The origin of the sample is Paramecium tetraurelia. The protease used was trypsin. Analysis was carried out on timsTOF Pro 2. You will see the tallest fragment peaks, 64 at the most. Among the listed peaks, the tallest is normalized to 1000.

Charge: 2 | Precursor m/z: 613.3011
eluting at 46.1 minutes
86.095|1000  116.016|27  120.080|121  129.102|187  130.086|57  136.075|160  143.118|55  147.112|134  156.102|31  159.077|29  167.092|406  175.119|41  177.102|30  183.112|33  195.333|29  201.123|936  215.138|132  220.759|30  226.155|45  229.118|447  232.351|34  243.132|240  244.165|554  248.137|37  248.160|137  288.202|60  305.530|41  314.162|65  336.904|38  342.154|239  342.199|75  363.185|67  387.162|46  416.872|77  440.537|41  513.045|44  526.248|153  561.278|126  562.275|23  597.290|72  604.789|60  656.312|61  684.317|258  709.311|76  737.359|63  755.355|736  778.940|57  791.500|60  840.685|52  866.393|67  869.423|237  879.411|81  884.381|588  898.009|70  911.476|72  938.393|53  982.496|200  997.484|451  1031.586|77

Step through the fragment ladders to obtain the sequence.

The neutral mass calculated from the precursor m/z 613.3011 and charge 2+ is 1224.588 Da.

y series, C-terminal residue first, counted from water plus a proton (19.018):
y1 147.112: +128.094 = K
y2 248.160: +101.048 = T
y3 363.185: +115.025 = D
y4 526.248: +163.063 = Y
y5 597.290: +71.042 = A
y6 684.317: +87.027 = S
y7 755.355: +71.038 = A
y9 997.484: +242.129 = a mass that would fit E + L/I, or K + N
What is left from the last y ion to MH+: 228.11 = a mass that would fit D + L/I, or E + V, or M + P

b series, N-terminal residue first, counted from a proton (1.007):
b2 229.118: +228.111 = a mass that would fit D + L/I, or E + V, or M + P
b3 342.199: +113.081 = L/I

Across the two ladders, b 342.199 to the complement of y 755.355: 129.05 = E

Putting the steps together: [228.111]LEASAYDTK. This is not a full sequence. L stands for leucine or isoleucine, which have the same mass.

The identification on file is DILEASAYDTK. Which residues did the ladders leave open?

228.111 Da is DI, whose residues add up to 228.111.
Its calculated mass is 1224.587 Da, and the precursor gives 1224.588.

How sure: good
Fragment ions: {"y1": 147.112, "y2": 248.160, "y3": 363.185, "y4": 526.248, "y5": 597.290, "y6": 684.317, "y7": 755.355, "y9": 997.484, "b2": 229.118, "b3": 342.199, "y1-18": 129.102, "y1-17": 130.086, "y8-18": 866.393, "a2": 201.123, "p-17^2": 604.789, "internal-AS": 159.077, "internal-LE-28": 215.138, "internal-LE": 243.132, "Imm-L/I": 86.095, "Imm-Y": 136.075}